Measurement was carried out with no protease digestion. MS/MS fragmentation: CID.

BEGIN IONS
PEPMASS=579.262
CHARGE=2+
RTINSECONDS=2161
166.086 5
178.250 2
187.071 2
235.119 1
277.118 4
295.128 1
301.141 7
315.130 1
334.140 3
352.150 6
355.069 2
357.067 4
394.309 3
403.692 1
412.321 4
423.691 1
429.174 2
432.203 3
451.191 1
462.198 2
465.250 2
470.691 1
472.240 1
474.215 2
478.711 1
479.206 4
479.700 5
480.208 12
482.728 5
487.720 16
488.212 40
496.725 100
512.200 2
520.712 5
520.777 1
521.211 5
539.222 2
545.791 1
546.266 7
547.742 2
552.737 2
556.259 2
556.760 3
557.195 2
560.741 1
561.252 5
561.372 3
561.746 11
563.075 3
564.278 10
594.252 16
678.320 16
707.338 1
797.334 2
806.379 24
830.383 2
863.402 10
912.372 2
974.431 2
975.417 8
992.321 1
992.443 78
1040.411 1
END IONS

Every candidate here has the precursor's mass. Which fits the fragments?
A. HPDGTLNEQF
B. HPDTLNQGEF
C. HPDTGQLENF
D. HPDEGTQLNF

HPDTLNQGEF, choice B.

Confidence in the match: fairly confident, 90%
Explained peaks: 166.09: y1; 187.07: internal-GE; 235.12: b2; 277.12: y2-H2O; 295.13: y2; 315.13: internal-QGE; 334.14: y3-H2O; 352.15: y3; 403.69: b7²⁺; 423.69: b8-NH3²⁺; 429.17: internal-NQGE; 432.20: b8²⁺; 451.19: b4; 462.20: y4-H2O; 480.21: y4; 487.72: b9-H2O²⁺; 488.21: b9-NH3²⁺; 496.73: b9²⁺; 546.27: b5-H2O; 564.28: b5; 594.25: y5; 678.32: b6; 707.34: y6; 806.38: b7; 863.40: b8; 974.43: b9-H2O; 975.42: b9-NH3; 992.44: b9